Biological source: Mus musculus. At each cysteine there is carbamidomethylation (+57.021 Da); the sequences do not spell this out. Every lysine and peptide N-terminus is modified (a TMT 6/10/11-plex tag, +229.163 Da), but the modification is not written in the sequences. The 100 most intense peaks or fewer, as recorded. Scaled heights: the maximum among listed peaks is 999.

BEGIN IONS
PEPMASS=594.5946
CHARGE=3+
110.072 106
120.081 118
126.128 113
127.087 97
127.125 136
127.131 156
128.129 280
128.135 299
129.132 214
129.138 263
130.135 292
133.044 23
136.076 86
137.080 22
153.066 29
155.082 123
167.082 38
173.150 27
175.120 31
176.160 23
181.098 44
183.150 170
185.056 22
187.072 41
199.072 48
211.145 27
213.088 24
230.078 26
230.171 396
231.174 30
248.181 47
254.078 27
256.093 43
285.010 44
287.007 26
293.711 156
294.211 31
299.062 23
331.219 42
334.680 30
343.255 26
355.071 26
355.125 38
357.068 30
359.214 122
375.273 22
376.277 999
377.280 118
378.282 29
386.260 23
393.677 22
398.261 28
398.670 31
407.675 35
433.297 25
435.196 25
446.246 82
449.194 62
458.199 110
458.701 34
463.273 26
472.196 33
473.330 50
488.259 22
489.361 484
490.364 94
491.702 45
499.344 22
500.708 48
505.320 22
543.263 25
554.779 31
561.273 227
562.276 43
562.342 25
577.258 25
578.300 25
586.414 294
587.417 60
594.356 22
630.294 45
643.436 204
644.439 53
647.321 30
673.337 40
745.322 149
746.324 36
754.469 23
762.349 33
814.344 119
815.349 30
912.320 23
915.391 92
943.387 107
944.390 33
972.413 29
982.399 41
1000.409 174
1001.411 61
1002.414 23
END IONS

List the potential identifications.
ESDS[Phospho]DS[Phospho]EGPIK
Match probability: 0.99

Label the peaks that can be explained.
y1 = 376.277; y2 = 489.361; y3 = 586.414; y3(2+) = 293.711; y4 = 643.436; b1 = 359.214; b2 = 446.246; b3 = 561.273; y5-H2O = 754.469; b3-H2O = 543.263; b4-H3PO4 = 630.294; b5-H3PO4 = 745.322; b6-H3PO4 = 912.320; a1 = 331.219; internal GP-CO = 127.087; internal GP = 155.082; internal PI-CO = 183.150; internal EG = 187.072; internal PI = 211.145; cleaved tag = 230.171; reporter = 126.128; reporter = 127.125; reporter = 127.131; reporter = 128.129; reporter = 128.135; reporter = 129.132; reporter = 129.138; reporter = 130.135; cleaved tag+i = 231.174; y3(2+)+i = 294.211; y1+i = 377.280; y1+2i = 378.282; y2+i = 490.364; b3+i = 562.276; y3+i = 587.417; y4+i = 644.439; b5-H3PO4+i = 746.324